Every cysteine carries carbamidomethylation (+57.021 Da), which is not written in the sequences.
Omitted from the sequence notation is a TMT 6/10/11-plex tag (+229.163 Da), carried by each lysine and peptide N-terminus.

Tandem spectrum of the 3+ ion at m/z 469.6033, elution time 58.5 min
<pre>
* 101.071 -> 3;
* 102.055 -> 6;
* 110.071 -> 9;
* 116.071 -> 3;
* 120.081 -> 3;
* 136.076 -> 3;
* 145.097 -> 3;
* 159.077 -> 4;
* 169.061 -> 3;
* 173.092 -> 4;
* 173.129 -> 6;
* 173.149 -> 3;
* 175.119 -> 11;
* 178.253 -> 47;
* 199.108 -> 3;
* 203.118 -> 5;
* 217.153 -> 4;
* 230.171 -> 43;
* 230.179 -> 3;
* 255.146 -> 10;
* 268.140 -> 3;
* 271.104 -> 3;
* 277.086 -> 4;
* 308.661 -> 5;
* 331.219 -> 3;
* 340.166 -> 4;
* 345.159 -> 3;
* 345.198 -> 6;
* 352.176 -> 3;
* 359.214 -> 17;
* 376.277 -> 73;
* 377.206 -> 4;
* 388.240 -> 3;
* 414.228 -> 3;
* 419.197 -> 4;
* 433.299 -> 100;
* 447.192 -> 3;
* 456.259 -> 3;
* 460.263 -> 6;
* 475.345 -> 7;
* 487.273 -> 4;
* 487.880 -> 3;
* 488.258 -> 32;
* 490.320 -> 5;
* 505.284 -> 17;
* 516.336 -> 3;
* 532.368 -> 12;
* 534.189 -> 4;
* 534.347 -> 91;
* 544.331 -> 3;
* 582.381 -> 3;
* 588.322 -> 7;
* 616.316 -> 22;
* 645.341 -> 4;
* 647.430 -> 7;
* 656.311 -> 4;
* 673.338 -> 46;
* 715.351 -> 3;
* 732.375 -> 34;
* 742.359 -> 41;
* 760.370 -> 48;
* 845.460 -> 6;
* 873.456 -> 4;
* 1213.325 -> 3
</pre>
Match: EEQGSITGK (99%)
PTMs: only the fixed ones; Elemental formula: C54[13C]8H105N13[15N]2O21; Mass error: +4.4 ppm; Backbone bonds with an ion: 8 of 8; Protein's organism: Desulfitobacterium hafniense; Residues the ladder does not order: none
Assigned peaks: imm Q at 101.071; imm E at 102.055; internal-TG at 159.077; y2^2 at 217.153; whole tag at 230.171; a1 at 331.219; b1 at 359.214; y1 at 376.277; y2 at 433.299; a2 at 460.263; b2 at 488.258; y3-H2O at 516.336; y3 at 534.347; a3 at 588.322; b3 at 616.316; a4 at 645.341; y4 at 647.430; b4-NH3 at 656.311; b4 at 673.338; a5 at 732.375; b5-H2O at 742.359; b5 at 760.370; a6 at 845.460; b6 at 873.456

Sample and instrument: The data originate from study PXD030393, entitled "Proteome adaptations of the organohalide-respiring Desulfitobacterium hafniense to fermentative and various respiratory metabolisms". Taxon: Desulfitobacterium hafniense DCB-2. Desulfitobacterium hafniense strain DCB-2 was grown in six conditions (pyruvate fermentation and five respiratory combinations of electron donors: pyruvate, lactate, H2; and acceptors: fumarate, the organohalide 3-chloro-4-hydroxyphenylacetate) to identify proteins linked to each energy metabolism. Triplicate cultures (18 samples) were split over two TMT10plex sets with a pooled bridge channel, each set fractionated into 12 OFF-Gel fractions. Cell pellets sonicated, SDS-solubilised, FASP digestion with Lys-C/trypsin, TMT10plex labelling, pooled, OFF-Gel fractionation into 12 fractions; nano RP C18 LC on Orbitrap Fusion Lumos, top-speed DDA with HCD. Recorded for this sample: strain: DCB-2; material: cells; extract: OFF-Gel peptide fraction; fraction: 01. Enzyme used for proteolysis: trypsin. The instrument was Orbitrap Fusion Lumos, and the fragmentation method was HCD.